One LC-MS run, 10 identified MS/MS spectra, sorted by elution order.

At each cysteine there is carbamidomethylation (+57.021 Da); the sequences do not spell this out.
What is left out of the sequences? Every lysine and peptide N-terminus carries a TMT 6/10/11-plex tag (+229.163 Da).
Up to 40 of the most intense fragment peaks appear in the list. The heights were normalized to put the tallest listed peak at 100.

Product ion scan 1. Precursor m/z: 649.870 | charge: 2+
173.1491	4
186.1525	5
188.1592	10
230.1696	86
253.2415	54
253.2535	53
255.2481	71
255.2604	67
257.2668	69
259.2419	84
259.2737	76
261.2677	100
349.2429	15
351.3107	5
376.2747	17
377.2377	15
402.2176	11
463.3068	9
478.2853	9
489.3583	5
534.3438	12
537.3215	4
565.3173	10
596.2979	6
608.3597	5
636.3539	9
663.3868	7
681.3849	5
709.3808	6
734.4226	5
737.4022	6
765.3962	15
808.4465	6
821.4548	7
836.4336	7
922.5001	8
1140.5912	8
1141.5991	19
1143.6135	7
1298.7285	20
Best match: FTSAEASK
Estimated confidence: 99%
Modified residues: only the fixed ones; Protein: Mitochondrial-processing peptidase subunit alpha (MGAL_10B022544, A0A8B6EGJ9); Residues: 55-62; Organism: Mytilus galloprovincialis; Measured neutral mass: 1297.725 Da
Fragment assignments:
376.2747	y1
463.3068	y2
534.3438	y3
663.3868	y4
734.4226	y5
821.4548	y6
922.5001	y7
377.2377	b1
478.2853	b2
565.3173	b3
636.3539	b4
765.3962	b5
836.4336	b6
349.2429	a1
537.3215	a3
608.3597	a4
737.4022	a5
1298.7285	prec
230.1696	tag ion

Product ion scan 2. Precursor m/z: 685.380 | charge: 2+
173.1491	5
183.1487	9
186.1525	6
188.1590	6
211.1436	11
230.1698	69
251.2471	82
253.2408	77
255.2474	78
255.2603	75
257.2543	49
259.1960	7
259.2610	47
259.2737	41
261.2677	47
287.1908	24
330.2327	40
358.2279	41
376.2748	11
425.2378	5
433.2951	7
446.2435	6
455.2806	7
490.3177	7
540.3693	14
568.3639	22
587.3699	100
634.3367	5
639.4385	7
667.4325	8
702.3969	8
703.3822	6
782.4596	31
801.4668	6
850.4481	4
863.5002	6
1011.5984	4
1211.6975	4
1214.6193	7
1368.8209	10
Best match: QFESICK
Estimated confidence: 85%
Modified residues: only the fixed ones; Protein: Uncharacterized protein (MGAL_10B041002, A0A8B6F2W4); Residues: 31-37; Organism: Mytilus galloprovincialis; Measured neutral mass: 1368.745 Da
Fragment assignments:
376.2748	y1
358.2279	b1
634.3367	b3
330.2327	a1
230.1698	tag ion
Likely co-fragmented peptide: GAPLVDPGGK (2+), giving y2 433.2951, b3 455.2806, y3 490.3177, b4 568.3639, y4 587.3699, b5 667.4325, y5 702.3969, b6 782.4596, y6 801.4668, y8 1011.5984

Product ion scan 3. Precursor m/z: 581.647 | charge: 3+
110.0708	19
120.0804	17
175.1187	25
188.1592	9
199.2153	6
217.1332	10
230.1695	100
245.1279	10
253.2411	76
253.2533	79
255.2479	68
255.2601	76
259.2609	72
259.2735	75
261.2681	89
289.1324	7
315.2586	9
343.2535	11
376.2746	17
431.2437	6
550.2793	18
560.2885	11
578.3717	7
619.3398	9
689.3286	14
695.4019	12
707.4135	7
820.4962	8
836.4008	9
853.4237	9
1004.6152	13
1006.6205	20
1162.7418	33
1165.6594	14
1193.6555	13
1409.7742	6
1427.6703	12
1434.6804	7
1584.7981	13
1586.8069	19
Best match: SNEEFKPFMR
Estimated confidence: 90%
Modified residues: only the fixed ones; Protein: Protein RER1 (MGAL_10B005565, A0A8B6EP27); Residues: 101-110; Organism: Mytilus galloprovincialis; Measured neutral mass: 1741.919 Da
Fragment assignments:
175.1187	y1
550.2793	y4
431.2437	b2
560.2885	b3
689.3286	b4
836.4008	b5
1193.6555	b6
289.1324	y2-17
1165.6594	a6
120.0804	imm. F
230.1695	tag ion

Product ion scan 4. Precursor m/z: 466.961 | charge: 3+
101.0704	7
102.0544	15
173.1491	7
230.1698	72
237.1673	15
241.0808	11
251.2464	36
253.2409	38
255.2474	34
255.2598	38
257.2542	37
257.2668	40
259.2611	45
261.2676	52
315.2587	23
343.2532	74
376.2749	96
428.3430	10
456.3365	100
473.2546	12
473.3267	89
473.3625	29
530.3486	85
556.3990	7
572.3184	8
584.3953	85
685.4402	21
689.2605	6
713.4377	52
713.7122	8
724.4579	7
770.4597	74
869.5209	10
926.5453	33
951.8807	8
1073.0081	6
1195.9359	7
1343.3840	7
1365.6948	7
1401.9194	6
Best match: LLQEGVGPK
Estimated confidence: 99%
Modified residues: only the fixed ones; Protein: Trifunctional enzyme subunit alpha, mitochondrial (MGAL_10B033388, A0A8B6CMG1); Residues: 562-570; Organism: Mytilus galloprovincialis; Measured neutral mass: 1397.861 Da
Fragment assignments:
376.2749	y1
473.3267	y2
237.1673	y2^2
530.3486	y3
343.2532	b1
456.3365	b2
584.3953	b3
713.4377	b4
770.4597	b5
869.5209	b6
926.5453	b7
315.2587	a1
428.3430	a2
556.3990	a3
685.4402	a4
101.0704	imm. Q
102.0544	imm. E
230.1698	tag ion

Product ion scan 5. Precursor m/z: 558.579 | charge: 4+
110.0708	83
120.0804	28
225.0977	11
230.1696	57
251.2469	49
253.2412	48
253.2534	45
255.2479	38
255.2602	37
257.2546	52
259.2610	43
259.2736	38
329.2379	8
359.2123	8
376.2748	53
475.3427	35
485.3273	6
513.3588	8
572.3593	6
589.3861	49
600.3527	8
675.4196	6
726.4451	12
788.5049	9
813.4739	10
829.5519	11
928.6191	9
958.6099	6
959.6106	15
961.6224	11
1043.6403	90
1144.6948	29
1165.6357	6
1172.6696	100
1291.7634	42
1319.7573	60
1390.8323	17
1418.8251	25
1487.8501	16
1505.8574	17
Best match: ELKVDEFVSHNVK
Estimated confidence: 99%
Modified residues: only the fixed ones; Measured neutral mass: 2230.287 Da
Fragment assignments:
376.2748	y1
475.3427	y2
589.3861	y3
726.4451	y4
813.4739	y5
359.2123	b1
829.5519	b3
928.6191	b4
1043.6403	b5
1319.7573	b7
1418.8251	b8
1505.8574	b9
572.3593	y3-17
1487.8501	b9-18
1291.7634	a7
1390.8323	a8
225.0977	int(SH)
110.0708	imm. H
120.0804	imm. F
230.1696	tag ion

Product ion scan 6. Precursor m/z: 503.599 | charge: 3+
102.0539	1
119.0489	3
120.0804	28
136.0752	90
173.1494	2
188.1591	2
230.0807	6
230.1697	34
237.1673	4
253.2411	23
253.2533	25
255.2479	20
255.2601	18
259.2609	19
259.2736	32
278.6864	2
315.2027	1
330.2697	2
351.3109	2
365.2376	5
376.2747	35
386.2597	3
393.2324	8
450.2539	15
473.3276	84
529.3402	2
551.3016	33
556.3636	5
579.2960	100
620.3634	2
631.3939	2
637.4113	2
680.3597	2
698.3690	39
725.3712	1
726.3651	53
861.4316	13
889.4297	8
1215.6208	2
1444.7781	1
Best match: YGEFYM[+15.9949]PK
Estimated confidence: 99%
Modified residues: oxidation on M6; Protein: Vitellogenin (MGAL_10B083961, A0A8B6F3S5); Residues: 2176-2183; Organism: Mytilus galloprovincialis; Measured neutral mass: 1507.775 Da
Fragment assignments:
376.2747	y1
473.3276	y2
237.1673	y2^2
620.3634	y3
393.2324	b1
450.2539	b2
579.2960	b3
726.3651	b4
889.4297	b5
556.3636	y3-64
365.2376	a1
551.3016	a3
698.3690	a4
861.4316	a5
102.0539	imm. E
120.0804	imm. F
136.0752	imm. Y
230.1697	tag ion

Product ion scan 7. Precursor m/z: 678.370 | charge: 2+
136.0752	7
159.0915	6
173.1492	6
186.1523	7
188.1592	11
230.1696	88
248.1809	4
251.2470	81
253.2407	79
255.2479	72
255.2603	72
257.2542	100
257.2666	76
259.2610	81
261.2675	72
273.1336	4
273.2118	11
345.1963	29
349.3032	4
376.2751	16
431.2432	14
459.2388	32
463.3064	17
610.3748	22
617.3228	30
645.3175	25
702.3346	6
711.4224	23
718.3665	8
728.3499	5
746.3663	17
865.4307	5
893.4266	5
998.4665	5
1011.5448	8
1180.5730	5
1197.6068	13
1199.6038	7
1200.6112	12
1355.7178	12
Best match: DNWTFSK
Estimated confidence: 99%
Modified residues: only the fixed ones; Protein: Uncharacterized protein (MGAL_10B016697, A0A8B6FPE6); Residues: 245-251; Organism: Mytilus galloprovincialis; Measured neutral mass: 1354.725 Da
Fragment assignments:
376.2751	y1
463.3064	y2
610.3748	y3
711.4224	y4
1011.5448	y6
345.1963	b1
459.2388	b2
645.3175	b3
746.3663	b4
893.4266	b5
728.3499	b4-18
431.2432	a2
617.3228	a3
718.3665	a4
159.0915	imm. W
230.1696	tag ion

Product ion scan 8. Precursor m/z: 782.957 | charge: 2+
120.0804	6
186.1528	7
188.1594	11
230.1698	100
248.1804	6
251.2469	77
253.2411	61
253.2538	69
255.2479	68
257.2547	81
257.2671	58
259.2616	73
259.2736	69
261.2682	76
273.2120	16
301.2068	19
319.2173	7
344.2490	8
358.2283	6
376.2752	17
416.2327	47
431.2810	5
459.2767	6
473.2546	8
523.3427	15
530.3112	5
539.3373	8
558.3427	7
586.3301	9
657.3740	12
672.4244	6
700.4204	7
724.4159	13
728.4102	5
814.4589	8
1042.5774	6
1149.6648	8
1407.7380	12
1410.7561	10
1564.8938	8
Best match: AGTAGLNLDFK
Estimated confidence: 90%
Modified residues: only the fixed ones; Protein: GPR158/179 extracellular domain-containing protein (MGAL_10B008143, A0A8B6F1F9); Residues: 636-646; Organism: Mytilus galloprovincialis; Measured neutral mass: 1563.899 Da
Fragment assignments:
376.2752	y1
523.3427	y2
301.2068	b1
358.2283	b2
459.2767	b3
530.3112	b4
700.4204	b6
814.4589	b7
1042.5774	b9
273.2120	a1
431.2810	a3
672.4244	a6
120.0804	imm. F
230.1698	tag ion

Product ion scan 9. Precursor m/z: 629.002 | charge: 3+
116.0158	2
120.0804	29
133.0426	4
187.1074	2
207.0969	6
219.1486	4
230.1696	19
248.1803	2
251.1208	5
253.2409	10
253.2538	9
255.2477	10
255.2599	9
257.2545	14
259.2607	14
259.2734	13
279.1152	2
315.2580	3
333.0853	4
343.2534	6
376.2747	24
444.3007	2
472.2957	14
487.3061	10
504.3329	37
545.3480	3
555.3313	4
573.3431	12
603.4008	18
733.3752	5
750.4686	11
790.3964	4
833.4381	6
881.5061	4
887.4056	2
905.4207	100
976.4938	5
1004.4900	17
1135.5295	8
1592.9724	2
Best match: LETCGDVMFVQK
Estimated confidence: 99%
Modified residues: only the fixed ones; Protein: Lysosomal-associated transmembrane protein (MGAL_10B015531, A0A8B6EY18); Residues: 84-95; Organism: Mytilus galloprovincialis; Measured neutral mass: 1883.984 Da
Fragment assignments:
376.2747	y1
504.3329	y2
603.4008	y3
750.4686	y4
881.5061	y5
343.2534	b1
472.2957	b2
573.3431	b3
733.3752	b4
790.3964	b5
905.4207	b6
1004.4900	b7
1135.5295	b8
487.3061	y2-17
555.3313	b3-18
887.4056	b6-18
315.2580	a1
444.3007	a2
545.3480	a3
976.4938	a7
251.1208	int(MF-28)
279.1152	int(MF)
333.0853	int(CGD)
120.0804	imm. F
133.0426	imm. C(cam)
230.1696	tag ion

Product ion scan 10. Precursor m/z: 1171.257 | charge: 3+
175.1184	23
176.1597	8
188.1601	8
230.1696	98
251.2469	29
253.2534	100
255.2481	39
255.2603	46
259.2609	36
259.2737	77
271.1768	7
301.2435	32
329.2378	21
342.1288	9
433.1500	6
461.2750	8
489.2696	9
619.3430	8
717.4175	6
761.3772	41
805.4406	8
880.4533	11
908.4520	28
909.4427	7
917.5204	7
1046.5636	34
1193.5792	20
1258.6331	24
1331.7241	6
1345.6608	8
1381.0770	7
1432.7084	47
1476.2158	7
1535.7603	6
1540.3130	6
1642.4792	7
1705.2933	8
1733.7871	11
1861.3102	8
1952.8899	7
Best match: VCGTNFVADVEKWDSSPDELSNAMIIR
Estimated confidence: 99%
Modified residues: only the fixed ones; Measured neutral mass: 3510.749 Da
Fragment assignments:
175.1184	y1
717.4175	y6
917.5204	y8
1046.5636	y9
1258.6331	y11
1345.6608	y12
1432.7084	y13
1733.7871	y15
329.2378	b1
489.2696	b2
761.3772	b5
908.4520	b6
1193.5792	b9
271.1768	y2-17
301.2435	a1
461.2750	a2
880.4533	a6
342.1288	int(PDE)
433.1500	int(CGTN)
230.1696	tag ion

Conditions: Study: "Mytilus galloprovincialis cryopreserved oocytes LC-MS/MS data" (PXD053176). Sampled organism(s): Mytilus galloprovincialis. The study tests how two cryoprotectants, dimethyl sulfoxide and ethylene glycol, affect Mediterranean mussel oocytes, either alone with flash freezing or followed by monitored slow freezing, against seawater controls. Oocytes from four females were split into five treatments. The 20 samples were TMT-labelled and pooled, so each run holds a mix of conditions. Proteins were proteolysed with trypsin. Measurements were performed with LTQ Orbitrap Elite as the instrument.